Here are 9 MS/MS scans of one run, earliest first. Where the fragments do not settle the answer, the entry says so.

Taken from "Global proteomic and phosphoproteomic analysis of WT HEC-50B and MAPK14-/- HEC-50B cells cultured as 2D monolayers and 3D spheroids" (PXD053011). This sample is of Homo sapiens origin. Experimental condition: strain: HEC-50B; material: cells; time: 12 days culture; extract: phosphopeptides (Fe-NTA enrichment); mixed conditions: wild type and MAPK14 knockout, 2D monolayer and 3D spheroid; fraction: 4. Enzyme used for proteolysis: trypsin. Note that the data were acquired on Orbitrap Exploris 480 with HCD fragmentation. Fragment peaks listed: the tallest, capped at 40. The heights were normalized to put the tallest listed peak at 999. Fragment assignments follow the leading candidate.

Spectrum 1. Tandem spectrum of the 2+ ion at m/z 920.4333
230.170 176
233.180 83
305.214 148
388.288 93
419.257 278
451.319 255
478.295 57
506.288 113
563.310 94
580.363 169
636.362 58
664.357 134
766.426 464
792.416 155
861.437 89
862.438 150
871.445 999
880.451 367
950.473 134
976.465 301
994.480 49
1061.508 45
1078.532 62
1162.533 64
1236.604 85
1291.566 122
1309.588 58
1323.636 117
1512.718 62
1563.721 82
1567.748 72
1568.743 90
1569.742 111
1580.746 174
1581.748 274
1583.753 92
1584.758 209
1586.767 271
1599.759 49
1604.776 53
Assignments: 451.319 y1 +K[TMTpro]; 580.363 y2 +E; 766.426 y4 +GE; 419.257 b1 +[TMTpro]-N; 506.288 b2 +S; 563.310 b3 +G; 664.357 b4 +T; 792.416 b5 +Q; 950.473 y6-H3PO4; 1078.532 y7-H3PO4; 1236.604 y9-H3PO4; 1323.636 y10-H3PO4; 861.437 b6-H3PO4; 976.465 b7-H3PO4; 1162.533 b9-H3PO4; 1291.566 b10-H3PO4; 478.295 a2; 636.362 a4; 871.445 precursor-H3PO4²⁺; 305.214 tag ion
Assignment: [TMTpro]-NSGTQS[Phospho]DGEEK[TMTpro]
How sure: 0.99
Modified residues: a TMTpro tag on the N-terminus, phosphorylation on S6 and a TMTpro tag on K11
Molecular formula: C59[13C]14H121N16[15N]4O32P
Calculated monoisotopic mass: 1838.8544 Da
From protein: LLGL scribble cell polarity complex component 2 (LLGL2, Q6P1M3)
Residues: 960-970

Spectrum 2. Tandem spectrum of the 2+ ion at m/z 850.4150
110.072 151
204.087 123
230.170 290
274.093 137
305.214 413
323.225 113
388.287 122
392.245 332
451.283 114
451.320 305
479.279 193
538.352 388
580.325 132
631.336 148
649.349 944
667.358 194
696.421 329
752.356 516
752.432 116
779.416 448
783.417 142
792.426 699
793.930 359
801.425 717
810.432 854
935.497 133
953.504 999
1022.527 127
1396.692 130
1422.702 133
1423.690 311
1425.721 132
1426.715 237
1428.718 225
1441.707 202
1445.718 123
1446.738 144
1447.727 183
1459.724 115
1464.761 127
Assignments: 451.320 y1 +K[TMTpro]; 538.352 y2 +S; 696.421 y4 +GT; 953.504 y6 +PC[Carbamidomethyl]; 392.245 b1 +[TMTpro]-S; 479.279 b2 +S; 580.325 b3 +T; 935.497 y6-H2O; 1022.527 y7-H3PO4; 649.349 b4-H3PO4; 451.283 a2; 801.425 precursor-H3PO4²⁺; 305.214 tag ion
Assignment: [TMTpro]-SSTS[Phospho]PC[Carbamidomethyl]GTSK[TMTpro]
How sure: 0.99
Modified residues: a TMTpro tag on the N-terminus, phosphorylation on S4, carbamidomethylation on C6 and a TMTpro tag on K10
Molecular formula: C54[13C]14H117N14[15N]4O27PS
Calculated monoisotopic mass: 1698.8145 Da
From protein: Nuclear receptor corepressor 1 (NCOR1, O75376)
Residues: 989-998

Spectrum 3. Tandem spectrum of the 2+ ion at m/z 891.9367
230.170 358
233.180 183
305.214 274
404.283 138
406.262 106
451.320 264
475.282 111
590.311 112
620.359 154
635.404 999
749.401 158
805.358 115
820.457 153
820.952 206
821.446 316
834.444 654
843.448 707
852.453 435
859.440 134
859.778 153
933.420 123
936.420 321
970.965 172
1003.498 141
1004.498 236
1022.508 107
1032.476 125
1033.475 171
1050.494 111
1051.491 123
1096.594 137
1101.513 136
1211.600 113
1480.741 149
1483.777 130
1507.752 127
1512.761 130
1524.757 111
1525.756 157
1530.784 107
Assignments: 451.320 y1 +K[TMTpro]; 635.404 y3 +PS; 406.262 b1 +[TMTpro]-T; 475.282 b2-H3PO4; 590.311 b3-H3PO4; 1050.494 b7-H3PO4; 305.214 tag ion; 1051.491 b7-H3PO4 iso1
Assignment: [TMTpro]-TS[Phospho]DTETEPSK[TMTpro]
How sure: 0.90
Other possibilities: [TMTpro]-TSDT[Phospho]ETEPSK[TMTpro] 0.05
Modified residues: a TMTpro tag on the N-terminus, phosphorylation on S2 and a TMTpro tag on K10
Molecular formula: C59[13C]14H122N13[15N]4O31P
Calculated monoisotopic mass: 1781.8581 Da
From protein: Proliferation marker protein Ki-67 (MKI67, P46013)
Residues: 858-867

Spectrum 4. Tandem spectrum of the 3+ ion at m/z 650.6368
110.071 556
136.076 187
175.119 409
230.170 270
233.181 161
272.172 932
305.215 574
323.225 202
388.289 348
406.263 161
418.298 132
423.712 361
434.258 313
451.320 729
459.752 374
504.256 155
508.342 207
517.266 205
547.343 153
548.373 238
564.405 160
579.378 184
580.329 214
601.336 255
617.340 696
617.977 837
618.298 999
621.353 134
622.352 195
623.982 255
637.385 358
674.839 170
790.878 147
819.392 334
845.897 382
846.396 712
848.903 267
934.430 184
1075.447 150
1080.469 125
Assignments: 175.119 y1 +R; 272.172 y2 +P; 418.298 b1 +[TMTpro]-L; 459.752 b5²⁺; 517.266 b6²⁺ +D; 618.298 b8²⁺ +SD; 674.839 b9²⁺ +L; 504.256 y4-H3PO4; 617.340 y5-H3PO4; 934.430 y8-H3PO4; 790.878 b11-H3PO4²⁺; 617.977 precursor-H3PO4³⁺; 136.076 immonium Y; 305.215 tag ion
Assignment: [TMTpro]-LNRDDDSDLYS[Phospho]PR
How sure: 0.99
Modified residues: a TMTpro tag on the N-terminus and phosphorylation on S11
Molecular formula: C72[13C]7H126N21[15N]2O32P
Calculated monoisotopic mass: 1948.8852 Da

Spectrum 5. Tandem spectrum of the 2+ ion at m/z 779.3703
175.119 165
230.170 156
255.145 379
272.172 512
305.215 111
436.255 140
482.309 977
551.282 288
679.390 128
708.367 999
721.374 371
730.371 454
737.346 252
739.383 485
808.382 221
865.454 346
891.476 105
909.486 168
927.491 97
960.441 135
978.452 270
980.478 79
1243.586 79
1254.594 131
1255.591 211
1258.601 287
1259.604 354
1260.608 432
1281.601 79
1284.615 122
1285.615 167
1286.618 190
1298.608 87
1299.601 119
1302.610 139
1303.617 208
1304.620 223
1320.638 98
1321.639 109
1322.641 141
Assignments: 175.119 y1 +R; 272.172 y2 +P; 482.309 y4 +PL; 436.255 b1 +[TMTpro]-M; 551.282 b2 +D; 737.346 b4 +GE; 808.382 b5 +A; 255.145 y2-NH3; 909.486 y9-H3PO4; 978.452 b7-H3PO4; 305.215 tag ion
Assignment: [TMTpro]-MDGEATS[Phospho]PLPR
How sure: 0.90
Other possibilities: [TMTpro]-MDGEAT[Phospho]SPLPR 0.05
Modified residues: a TMTpro tag on the N-terminus and phosphorylation on S7
Molecular formula: C56[13C]7H106N15[15N]2O24PS
Calculated monoisotopic mass: 1556.7230 Da
From protein: Pleckstrin homology-like domain family B member 1 (PHLDB1, Q86UU1)
Residues: 965-975

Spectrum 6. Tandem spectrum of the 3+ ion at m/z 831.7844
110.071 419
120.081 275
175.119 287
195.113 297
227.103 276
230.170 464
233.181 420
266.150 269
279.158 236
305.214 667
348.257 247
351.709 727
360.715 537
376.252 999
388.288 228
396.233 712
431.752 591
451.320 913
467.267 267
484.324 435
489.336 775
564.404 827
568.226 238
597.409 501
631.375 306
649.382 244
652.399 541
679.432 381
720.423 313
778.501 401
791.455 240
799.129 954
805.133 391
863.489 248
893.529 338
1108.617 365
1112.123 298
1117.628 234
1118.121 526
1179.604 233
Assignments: 451.320 y1 +K[TMTpro]; 564.404 y2 +L; 679.432 y3 +D; 778.501 y4 +V; 893.529 y5 +D; 376.252 b1 +[TMTpro]-A; 489.336 b2 +I; 652.399 b3 +Y; 348.257 a1; 799.129 precursor-H3PO4³⁺; 120.081 immonium F; 305.214 tag ion
Assignment: [TMTpro]-AIYSS[Phospho]FK[TMTpro]DDVDLK[TMTpro]
How sure: 0.55
Other possibilities: [TMTpro]-AIYS[Phospho]SFK[TMTpro]DDVDLK[TMTpro] 0.45
From protein: Kin of IRRE-like protein 1 (KIRREL1, Q96J84)
Residues: 570-582

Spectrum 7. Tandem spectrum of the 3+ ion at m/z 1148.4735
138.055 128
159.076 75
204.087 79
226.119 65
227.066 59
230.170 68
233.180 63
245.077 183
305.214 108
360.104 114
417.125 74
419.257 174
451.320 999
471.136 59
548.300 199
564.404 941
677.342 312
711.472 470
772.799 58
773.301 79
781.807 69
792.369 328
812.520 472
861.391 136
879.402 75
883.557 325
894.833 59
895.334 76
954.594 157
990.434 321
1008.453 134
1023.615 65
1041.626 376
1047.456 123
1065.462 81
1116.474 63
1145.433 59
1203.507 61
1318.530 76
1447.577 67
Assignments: 451.320 y1 +K[TMTpro]; 564.404 y2 +L; 711.472 y3 +F; 812.520 y4 +T; 883.557 y5 +A; 954.594 y6 +A; 1041.626 y7 +S; 419.257 b1 +[TMTpro]-N; 548.300 b2 +E; 677.342 b3 +E; 792.369 b4 +D; 879.402 b5 +S; 1008.453 b6 +E; 1065.462 b7 +G; 1023.615 y7-H2O; 861.391 b5-H2O; 990.434 b6-H2O; 1047.456 b7-H2O; 159.076 int. SA; 227.066 int. ED-H2O; 245.077 int. ED; 360.104 int. DED; 417.125 int. DEDG; 305.214 tag ion
Assignment: [TMTpro]-NEEDSEGS[Phospho]S[Phospho]DEDEDEDGVSAATFLK[TMTpro]
How sure: 0.75
Other possibilities: [TMTpro]-NEEDS[Phospho]EGSS[Phospho]DEDEDEDGVSAATFLK[TMTpro] 0.10

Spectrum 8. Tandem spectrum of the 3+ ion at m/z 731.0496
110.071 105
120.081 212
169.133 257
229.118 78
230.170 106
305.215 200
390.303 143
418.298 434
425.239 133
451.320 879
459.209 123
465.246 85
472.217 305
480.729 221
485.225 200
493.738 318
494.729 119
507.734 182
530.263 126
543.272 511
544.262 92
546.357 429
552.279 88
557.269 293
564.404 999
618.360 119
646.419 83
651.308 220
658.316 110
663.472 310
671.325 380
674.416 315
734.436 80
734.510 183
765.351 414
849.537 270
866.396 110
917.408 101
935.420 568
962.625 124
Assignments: 451.320 y1 +K[TMTpro]; 564.404 y2 +L; 663.472 y3 +V; 734.510 y4 +A; 849.537 y5 +D; 962.625 y6 +L; 465.246 b1 +[TMTpro]-C[Carbamidomethyl]; 651.308 b3 +GE; 765.351 b4 +N; 866.396 b5 +T; 935.420 b6-H3PO4; 229.118 int. LD; 425.239 int. PVLD; 305.215 tag ion
Assignment: [TMTpro]-C[Carbamidomethyl]GENTS[Phospho]PVLDAVLK[TMTpro]
How sure: 0.98
Modified residues: a TMTpro tag on the N-terminus, carbamidomethylation on C1, phosphorylation on S6 and a TMTpro tag on K14
Molecular formula: C79[13C]14H158N19[15N]4O32PS
Calculated monoisotopic mass: 2190.1253 Da
From protein: Histone-lysine N-methyltransferase SETD2 (SETD2, Q9BYW2)
Residues: 900-913

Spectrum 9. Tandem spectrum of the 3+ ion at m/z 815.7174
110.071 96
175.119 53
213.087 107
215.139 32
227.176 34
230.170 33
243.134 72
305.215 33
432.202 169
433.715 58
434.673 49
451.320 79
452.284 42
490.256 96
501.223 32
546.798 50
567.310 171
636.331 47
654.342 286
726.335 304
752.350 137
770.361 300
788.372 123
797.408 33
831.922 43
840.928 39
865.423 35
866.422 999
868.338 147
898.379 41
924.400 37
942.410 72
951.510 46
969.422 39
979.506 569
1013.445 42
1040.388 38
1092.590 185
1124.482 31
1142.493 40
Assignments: 175.119 y1 +R; 432.202 y3 +PC[Carbamidomethyl]; 868.338 y7; 434.673 y7²⁺; 1040.388 y9 +GD; 452.284 b1 +[TMTpro]-F; 567.310 b2 +D; 654.342 b3 +S; 866.422 b5 +PD; 979.506 b6 +L; 1092.590 b7 +L; 501.223 y4-H3PO4; 770.361 y7-H3PO4; 942.410 y9-H3PO4; 1013.445 y10-H3PO4; 1142.493 y11-H3PO4; 636.331 b3-H2O; 951.510 a6; 213.087 int. PD; 215.139 int. LE-CO; 227.176 int. LL; 243.134 int. LE; 305.215 tag ion
Assignment: [TMTpro]-FDSPDLLLEAGDPATS[Phospho]PC[Carbamidomethyl]R
How sure: 0.95
Modified residues: a TMTpro tag on the N-terminus, phosphorylation on S16 and carbamidomethylation on C18
Molecular formula: C96[13C]7H163N24[15N]2O38PS
Calculated monoisotopic mass: 2444.1255 Da
From protein: F-box/WD repeat-containing protein 5 (FBXW5, Q969U6)
Residues: 260-278